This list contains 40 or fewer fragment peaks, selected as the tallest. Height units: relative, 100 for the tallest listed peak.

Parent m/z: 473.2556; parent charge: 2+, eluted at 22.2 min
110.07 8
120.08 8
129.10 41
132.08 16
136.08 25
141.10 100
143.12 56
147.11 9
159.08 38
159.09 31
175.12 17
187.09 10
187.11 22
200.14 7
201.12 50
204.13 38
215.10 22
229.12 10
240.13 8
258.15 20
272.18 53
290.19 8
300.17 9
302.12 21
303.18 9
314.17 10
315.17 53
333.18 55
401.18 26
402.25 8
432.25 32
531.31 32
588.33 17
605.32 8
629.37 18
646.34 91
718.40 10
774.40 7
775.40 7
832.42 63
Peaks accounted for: 147.11 -> y1 +K | 333.18 -> y2 +E(cam) | 432.25 -> y3 +V | 646.34 -> y5 +DV | 832.42 -> y6 +W | 300.17 -> b2 +IW | 129.10 -> y1-H2O | 315.17 -> y2-H2O | 272.18 -> a2 | 314.17 -> DVV internal | 401.18 -> WDV internal | 159.09 -> W immonium
Sequences that fit:
1. IWDVVE(cam)K	45%
2. IWDVVEK(cam)	30%
Observed mass: 944.497 Da

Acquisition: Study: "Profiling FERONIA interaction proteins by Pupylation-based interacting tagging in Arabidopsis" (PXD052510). Taxon: Arabidopsis thaliana. The sample: strain: Col-0; extract: anti-FLAG immunoprecipitation of pupylated proteins. Protease used: trypsin. Setup: Orbitrap Fusion Lumos, HCD.